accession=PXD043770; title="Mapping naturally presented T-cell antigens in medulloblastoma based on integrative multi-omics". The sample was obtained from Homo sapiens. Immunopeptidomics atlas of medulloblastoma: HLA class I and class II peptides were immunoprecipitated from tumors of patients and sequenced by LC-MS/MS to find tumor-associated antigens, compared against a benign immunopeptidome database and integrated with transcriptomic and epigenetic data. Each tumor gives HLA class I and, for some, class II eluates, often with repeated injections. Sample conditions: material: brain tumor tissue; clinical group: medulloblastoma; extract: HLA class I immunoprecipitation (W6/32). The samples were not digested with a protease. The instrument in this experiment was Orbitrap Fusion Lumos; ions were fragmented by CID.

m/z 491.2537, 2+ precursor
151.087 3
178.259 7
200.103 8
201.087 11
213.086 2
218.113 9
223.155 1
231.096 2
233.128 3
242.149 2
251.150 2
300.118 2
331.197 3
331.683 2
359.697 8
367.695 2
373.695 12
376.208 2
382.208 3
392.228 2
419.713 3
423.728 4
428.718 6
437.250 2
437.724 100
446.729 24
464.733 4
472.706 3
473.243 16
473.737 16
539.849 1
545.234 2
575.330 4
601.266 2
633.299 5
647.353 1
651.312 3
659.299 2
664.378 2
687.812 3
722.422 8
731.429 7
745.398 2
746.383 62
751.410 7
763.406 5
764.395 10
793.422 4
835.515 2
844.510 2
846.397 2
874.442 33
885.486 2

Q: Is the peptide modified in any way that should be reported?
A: No modification to report.

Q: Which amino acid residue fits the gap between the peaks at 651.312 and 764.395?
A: Between the peaks lies a gap of 113.083, matching leucine or isoleucine (L/I), for which the residue mass is 113.084.

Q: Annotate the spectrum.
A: 218.113 y2; 331.197 y3; 664.378 y6; 751.410 y7; 376.208 y7^2+; 231.096 b2; 651.312 b6; 764.395 b7; 446.729 b8^2+; 200.103 y2-H2O; 201.087 y2-NH3; 647.353 y6-NH3; 367.695 y7-NH3^2+; 213.086 b2-H2O; 300.118 b3-H2O; 633.299 b6-H2O; 746.383 b7-H2O; 373.695 b7-H2O^2+; 874.442 b8-H2O; 437.724 b8-H2O^2+; 242.149 int. IQ; 575.330 int. PHVIQ

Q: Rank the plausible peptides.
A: ETSPHVIQA (confidence 99%)

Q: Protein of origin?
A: Splicing factor 3B subunit 1 (SF3B1, O75533), residues 1221 to 1229.

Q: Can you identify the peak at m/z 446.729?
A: Ion b8^2+ is the peak at m/z 446.729: the first 8 residues (ETSPHVIQ), charge 2+.

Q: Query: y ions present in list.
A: y2, y3, y6 and y7.